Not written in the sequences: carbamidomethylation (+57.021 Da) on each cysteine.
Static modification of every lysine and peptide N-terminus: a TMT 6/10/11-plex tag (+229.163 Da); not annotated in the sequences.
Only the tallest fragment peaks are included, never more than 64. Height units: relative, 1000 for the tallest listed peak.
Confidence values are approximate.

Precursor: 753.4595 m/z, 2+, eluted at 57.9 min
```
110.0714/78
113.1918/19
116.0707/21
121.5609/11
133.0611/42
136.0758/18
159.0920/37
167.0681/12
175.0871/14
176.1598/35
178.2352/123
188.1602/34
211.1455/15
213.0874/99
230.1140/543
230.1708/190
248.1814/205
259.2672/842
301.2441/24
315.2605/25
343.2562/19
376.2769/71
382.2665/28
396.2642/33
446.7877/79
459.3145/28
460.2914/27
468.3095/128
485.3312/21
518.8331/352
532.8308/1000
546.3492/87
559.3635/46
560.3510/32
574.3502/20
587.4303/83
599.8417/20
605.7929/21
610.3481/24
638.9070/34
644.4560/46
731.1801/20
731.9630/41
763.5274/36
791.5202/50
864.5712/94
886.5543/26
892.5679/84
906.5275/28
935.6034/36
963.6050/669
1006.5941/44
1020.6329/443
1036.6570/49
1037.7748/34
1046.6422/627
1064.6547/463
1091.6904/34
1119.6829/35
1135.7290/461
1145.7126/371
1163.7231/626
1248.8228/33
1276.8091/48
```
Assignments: y1 +N = 133.0611; y2 +P = 230.1140; b1 +K = 587.4303; b2 +G = 644.4560; b3 +F = 791.5202; b4 +T = 892.5679; b5 +A = 963.6050; b6 +T = 1064.6547; b6^2+ = 532.8308; b7 +V = 1163.7231; b8 +I = 1276.8091; b8^2+ = 638.9070; y2-NH3 = 213.0874; b6-H2O = 1046.6422; b7-H2O = 1145.7126; a3 = 763.5274; a4 = 864.5712; a6 = 1036.6570; a7 = 1135.7290; int IP = 211.1455; cleaved tag = 230.1708
Ranking:
- KGFTATVIPN, probability 0.99
Modifications: only the fixed ones | Chemical formula: C64[13C]8H118N14[15N]2O18 | Intensity explained: 63% | Bonds covered: 9 of 9 | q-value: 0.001 | Precursor neutral mass: 1504.904 Da | Peptide ends: one end was not made by the enzyme | Residues the ladder does not order: none

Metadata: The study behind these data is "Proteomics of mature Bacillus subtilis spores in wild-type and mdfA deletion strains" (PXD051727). Sample species: Bacillus subtilis PY79. Conditions of this sample: strain: PY79; material: mature spores; extract: high pH reversed-phase peptide fraction; fraction: 7. Cleavage enzyme: trypsin. Tandem mass spectra were obtained on Orbitrap Fusion.